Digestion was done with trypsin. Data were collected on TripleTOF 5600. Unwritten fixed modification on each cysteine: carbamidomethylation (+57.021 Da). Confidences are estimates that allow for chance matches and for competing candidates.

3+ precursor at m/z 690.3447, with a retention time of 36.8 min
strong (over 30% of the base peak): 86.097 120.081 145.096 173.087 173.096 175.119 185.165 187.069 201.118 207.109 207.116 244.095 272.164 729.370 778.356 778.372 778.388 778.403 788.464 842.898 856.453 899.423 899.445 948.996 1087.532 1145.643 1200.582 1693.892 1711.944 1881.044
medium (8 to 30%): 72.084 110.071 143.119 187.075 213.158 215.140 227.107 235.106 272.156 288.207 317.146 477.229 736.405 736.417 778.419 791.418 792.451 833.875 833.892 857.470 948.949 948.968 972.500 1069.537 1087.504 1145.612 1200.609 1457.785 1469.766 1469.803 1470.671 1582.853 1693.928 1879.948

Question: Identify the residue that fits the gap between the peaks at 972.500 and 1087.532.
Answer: The gap comes to 115.032. The residue that fits is aspartate (D), residue mass 115.027.

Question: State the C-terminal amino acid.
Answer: Arginine, symbol R.

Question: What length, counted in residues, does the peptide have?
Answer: The peptide has 17 residues.

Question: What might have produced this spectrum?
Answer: {"TAVLEPEELDDKYFMLR": "confident"}

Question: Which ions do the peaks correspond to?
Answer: 86.097: immonium L/I | 120.081: immonium F | 145.096: a2 | 175.119: y1 | 272.164: b3 | 288.207: y2 | 729.370: y5 | 778.372: y12^2 | 833.892: y13-H2O^2 | 842.898: y13^2 | 857.470: y6 | 899.445: y14^2 | 948.968: y15^2 | 972.500: y7 | 1087.532: y8 | 1200.609: y9 | 1879.948: y15-NH3

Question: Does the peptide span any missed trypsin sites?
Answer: Count: 1. Location: after K12.